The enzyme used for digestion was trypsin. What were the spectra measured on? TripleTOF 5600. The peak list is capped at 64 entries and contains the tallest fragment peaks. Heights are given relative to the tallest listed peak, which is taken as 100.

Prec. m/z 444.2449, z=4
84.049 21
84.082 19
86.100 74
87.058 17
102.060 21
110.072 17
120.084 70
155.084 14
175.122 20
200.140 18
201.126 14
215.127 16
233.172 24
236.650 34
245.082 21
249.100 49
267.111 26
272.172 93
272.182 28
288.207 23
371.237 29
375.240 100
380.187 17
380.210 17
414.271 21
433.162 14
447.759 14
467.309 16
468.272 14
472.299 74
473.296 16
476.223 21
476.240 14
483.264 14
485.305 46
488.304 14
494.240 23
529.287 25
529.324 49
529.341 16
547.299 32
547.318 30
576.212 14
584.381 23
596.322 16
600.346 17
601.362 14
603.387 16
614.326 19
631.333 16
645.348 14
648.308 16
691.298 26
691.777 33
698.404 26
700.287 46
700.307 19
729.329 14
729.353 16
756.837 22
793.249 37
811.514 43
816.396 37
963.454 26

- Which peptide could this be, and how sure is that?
  KLVGSVNLFSDENVPR
Estimated confidence: very strong

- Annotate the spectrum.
  175.122: y1; 272.172: y2; 371.237: y3; 614.326: y5; 729.353: y6; 816.396: y7; 963.454: y8; 485.305: b5; 584.381: b6; 811.514: b8; 645.348: b12^2; 596.322: y5-H2O; 120.084: immonium F

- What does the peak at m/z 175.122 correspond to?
  The signal at m/z 175.122 is annotated y1: the last residue (R), charge 1+.

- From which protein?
  Myb-binding protein 1A (MYBBP1A, Q9BQG0), residues 231 to 246.